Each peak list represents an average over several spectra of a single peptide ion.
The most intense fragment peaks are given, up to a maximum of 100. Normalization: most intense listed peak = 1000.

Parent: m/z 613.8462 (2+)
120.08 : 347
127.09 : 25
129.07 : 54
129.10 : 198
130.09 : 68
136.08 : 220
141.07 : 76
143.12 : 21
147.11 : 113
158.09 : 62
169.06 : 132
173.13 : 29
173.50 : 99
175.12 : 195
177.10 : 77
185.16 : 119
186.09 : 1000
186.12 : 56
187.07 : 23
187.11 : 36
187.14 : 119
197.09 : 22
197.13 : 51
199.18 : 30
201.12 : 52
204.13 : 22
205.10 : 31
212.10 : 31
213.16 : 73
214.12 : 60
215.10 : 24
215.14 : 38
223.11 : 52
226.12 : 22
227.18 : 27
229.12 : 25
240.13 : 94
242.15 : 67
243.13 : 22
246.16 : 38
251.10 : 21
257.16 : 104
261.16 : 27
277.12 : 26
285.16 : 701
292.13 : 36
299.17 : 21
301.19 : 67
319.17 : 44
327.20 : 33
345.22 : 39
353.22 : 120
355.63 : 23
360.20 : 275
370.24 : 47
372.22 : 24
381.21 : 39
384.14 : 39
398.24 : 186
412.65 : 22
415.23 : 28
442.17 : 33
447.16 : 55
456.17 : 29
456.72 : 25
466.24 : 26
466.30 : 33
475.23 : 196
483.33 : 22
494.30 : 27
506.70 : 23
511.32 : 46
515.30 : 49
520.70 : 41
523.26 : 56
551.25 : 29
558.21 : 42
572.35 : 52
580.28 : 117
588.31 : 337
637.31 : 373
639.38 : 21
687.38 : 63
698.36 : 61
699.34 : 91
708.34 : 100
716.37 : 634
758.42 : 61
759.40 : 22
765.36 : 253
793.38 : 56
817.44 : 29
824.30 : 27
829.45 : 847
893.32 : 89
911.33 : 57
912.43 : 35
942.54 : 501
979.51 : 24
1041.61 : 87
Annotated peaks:
a2 158.09
b2-NH3 169.06
y1 175.12
int(VI-CO) 185.16
b2 186.09
int(NV-CO) 186.12
int(IL-CO) 199.18
int(ID-CO) 201.12
int(VI) 213.16
int(NV) 214.12
int(IL) 227.18
int(ID) 229.12
int(LQ) 242.15
y2 246.16
a3 257.16
b3 285.16
int(NVI) 327.20
y3 360.20
a4 370.24
b4-NH3 381.21
b4 398.24
y7²⁺ 415.23
y4 475.23
a5 483.33
b5-NH3 494.30
b5 511.32
y5 588.31
b6 639.38
y6-H2O 698.36
y6-NH3 699.34
y6 716.37
y7 829.45
y8 942.54
y9 1041.61
First choice: ANVILQIDNAR, 0.50; alternatively ANVLLQIDNAR, 0.50
The sequence fits with Ile and with Leu.

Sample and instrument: The material is from Homo sapiens. Spectra were acquired by HCD fragmentation.